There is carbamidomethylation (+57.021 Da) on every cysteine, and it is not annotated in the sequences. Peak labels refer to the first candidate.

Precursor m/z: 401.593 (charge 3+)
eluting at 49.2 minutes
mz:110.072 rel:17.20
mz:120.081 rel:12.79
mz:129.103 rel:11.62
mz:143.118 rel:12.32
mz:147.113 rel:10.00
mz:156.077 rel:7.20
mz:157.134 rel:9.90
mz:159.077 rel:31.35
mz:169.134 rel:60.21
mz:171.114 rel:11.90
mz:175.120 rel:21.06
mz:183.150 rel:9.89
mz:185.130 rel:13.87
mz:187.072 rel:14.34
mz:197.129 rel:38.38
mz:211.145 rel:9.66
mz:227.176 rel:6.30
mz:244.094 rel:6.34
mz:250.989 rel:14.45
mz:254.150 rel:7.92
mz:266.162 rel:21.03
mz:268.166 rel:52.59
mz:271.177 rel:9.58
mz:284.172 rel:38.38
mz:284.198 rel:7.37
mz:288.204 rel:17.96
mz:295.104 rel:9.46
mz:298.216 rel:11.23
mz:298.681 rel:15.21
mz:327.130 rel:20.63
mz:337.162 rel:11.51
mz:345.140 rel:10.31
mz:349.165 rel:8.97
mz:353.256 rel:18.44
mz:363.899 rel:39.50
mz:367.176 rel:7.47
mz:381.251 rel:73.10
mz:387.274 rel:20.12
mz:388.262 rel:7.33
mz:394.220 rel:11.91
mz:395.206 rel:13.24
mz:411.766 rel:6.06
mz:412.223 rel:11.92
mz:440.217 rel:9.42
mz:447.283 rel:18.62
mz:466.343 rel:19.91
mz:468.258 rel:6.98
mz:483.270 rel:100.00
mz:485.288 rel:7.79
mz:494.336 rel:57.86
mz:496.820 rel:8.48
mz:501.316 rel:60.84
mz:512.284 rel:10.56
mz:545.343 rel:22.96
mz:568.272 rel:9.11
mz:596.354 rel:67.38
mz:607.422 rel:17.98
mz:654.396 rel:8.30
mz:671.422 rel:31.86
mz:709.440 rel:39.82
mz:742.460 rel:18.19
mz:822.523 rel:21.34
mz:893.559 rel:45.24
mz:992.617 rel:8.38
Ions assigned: y1 147.113 | y2 284.172 | y4 483.270 | y5 596.354 | y5^2 298.681 | y6 709.440 | y7 822.523 | y7^2 411.766 | y8 893.559 | y8^2 447.283 | y9^2 496.820 | y10^2 545.343 | y10^3 363.899 | b2 211.145 | b4 381.251 | b5 494.336 | b6 607.422 | y1-H2O 129.103 | y2-H2O 266.162 | y3-H2O 394.220 | y3-NH3 395.206 | a2 183.150 | a4 353.256 | a5 466.343 | internal-VA-CO 143.118 | internal-AL-CO 157.134 | internal-PV-CO 169.134 | internal-VA 171.114 | internal-AL 185.130 | internal-PV 197.129 | internal-LL 227.176 | internal-PVA 268.166 | internal-VAL 284.198 | internal-ALL 298.216 | internal-AQH 337.162 | immonium H 110.072
Possible sequences:
#1 LPVALLLAQHK | 99%
PTMs: none
Formula: C57H99N15O13
Bonds covered: 9 of 10
Protein match: CDK-activating kinase assembly factor MAT1 (MNAT1, P51948)
Position in protein: 192-202
Taxon: Homo sapiens
Measured neutral mass: 1201.757 Da

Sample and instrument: The sample was obtained from Homo sapiens. The technique used to fragment the peptides was HCD.